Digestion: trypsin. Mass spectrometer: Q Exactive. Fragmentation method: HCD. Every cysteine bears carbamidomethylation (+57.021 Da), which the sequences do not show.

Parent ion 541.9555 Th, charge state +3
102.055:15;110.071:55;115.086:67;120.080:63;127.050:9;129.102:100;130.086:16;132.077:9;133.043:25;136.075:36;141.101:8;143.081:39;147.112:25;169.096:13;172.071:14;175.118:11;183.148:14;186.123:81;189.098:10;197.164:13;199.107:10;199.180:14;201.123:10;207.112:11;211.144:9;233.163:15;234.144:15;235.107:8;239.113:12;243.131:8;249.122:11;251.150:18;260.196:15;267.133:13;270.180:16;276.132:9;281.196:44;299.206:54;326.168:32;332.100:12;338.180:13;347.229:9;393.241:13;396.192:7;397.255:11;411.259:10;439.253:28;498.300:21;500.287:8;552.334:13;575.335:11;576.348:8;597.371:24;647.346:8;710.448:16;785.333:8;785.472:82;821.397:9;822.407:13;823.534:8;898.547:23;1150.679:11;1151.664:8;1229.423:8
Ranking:
* AAGNCPTELLVTHLK - 0.99
Formula: C70H118N20O22S
Calculated monoisotopic mass: 1622.8450 Da
Error: -0.2 ppm
Matched intensity: 36%
Observed mass: 1622.845 Da
Order not fixed by the main ion series: G3-C5, P6-E8
Annotation:
mz,ion
129.10,y1-H2O
115.09,a2
110.07,imm H
143.08,b2
133.04,imm C(cam)
147.11,y1
597.37,y5
498.30,y4
130.09,y1-NH3
710.45,y6
260.20,y2
102.06,imm E
338.18,VTH internal
332.10,GNC internal
397.26,y3
1150.68,y10
647.35,y11-NH3++
823.53,y7